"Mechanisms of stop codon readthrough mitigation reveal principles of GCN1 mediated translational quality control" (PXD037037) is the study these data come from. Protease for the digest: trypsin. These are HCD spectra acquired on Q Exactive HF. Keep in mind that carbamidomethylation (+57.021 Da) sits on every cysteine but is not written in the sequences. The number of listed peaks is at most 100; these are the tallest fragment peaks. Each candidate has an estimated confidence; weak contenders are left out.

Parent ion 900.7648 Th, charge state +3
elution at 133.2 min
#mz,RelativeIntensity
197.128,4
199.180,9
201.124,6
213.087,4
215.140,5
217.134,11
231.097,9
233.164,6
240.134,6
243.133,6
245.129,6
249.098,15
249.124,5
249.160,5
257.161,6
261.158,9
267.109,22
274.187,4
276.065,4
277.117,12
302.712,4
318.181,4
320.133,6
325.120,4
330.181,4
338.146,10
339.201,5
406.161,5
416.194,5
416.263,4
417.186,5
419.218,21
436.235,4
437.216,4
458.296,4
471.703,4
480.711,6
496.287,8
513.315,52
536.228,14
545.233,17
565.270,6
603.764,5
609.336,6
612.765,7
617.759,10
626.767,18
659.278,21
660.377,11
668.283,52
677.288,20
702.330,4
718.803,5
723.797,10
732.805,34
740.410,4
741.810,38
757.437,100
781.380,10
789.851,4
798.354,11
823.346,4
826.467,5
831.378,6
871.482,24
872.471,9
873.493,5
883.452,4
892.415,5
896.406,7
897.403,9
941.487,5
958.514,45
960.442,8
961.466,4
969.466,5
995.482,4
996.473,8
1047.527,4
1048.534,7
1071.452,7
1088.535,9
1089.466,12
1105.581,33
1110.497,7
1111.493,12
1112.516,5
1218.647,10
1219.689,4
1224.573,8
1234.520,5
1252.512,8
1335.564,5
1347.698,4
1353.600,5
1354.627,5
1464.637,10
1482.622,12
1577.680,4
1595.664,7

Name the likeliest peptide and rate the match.
EHAVQHEEEYTELFSNPFPAAVR (firm, 99%)

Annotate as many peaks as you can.
m/z 757.44: y_7
m/z 513.32: y_5
m/z 668.28: b_11-18^2
m/z 958.51: y_9
m/z 741.81: b_12^2
m/z 732.81: b_12-18^2
m/z 1105.58: y_10
m/z 871.48: y_8
m/z 267.11: b_2
m/z 677.29: b_11^2
m/z 626.77: b_10^2
m/z 545.23: b_9^2
m/z 249.10: b_2-18
m/z 536.23: b_9-18^2
m/z 1089.47: b_9
m/z 1482.62: b_12
m/z 660.38: y_6
m/z 217.13: int. PF-28
m/z 798.35: b_13^2
m/z 617.76: b_10-18^2
m/z 338.15: b_3
m/z 1218.65: y_11
m/z 261.16: int. LF
m/z 1088.54: y_10-17
m/z 231.10: int. TE
m/z 1252.51: b_10
m/z 496.29: y_5-17
m/z 1071.45: b_9-18
m/z 831.38: b_7
m/z 565.27: b_5
m/z 243.13: int. EL
m/z 245.13: int. PF
m/z 257.16: y_5^2
m/z 233.16: int. LF-28
m/z 480.71: b_8^2
m/z 240.13: int. PAA
m/z 320.13: b_3-18
m/z 1335.56: b_11-18
m/z 339.20: int. PAAV
m/z 941.49: y_9-17
m/z 1234.52: b_10-18
m/z 416.19: b_7^2
m/z 215.14: int. EL-28
m/z 740.41: y_7-17
m/z 471.70: b_8-18^2
m/z 437.22: b_4
m/z 702.33: b_6
m/z 436.24: y_8^2
m/z 274.19: y_2
m/z 1347.70: y_12
m/z 416.26: y_4
m/z 213.09: int. TE-18
m/z 1577.68: b_13-18
m/z 789.85: b_13-17^2

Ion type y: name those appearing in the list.
y2, y4, y5, y6, y7, y8, y9, y10, y11 and y12.

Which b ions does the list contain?
b2, b3, b4, b5, b6, b7, b8, b9, b10, b11, b12 and b13.

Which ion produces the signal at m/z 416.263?
Peak at m/z 416.263, assigned y_4: the last 4 residues (AAVR), charge 1+.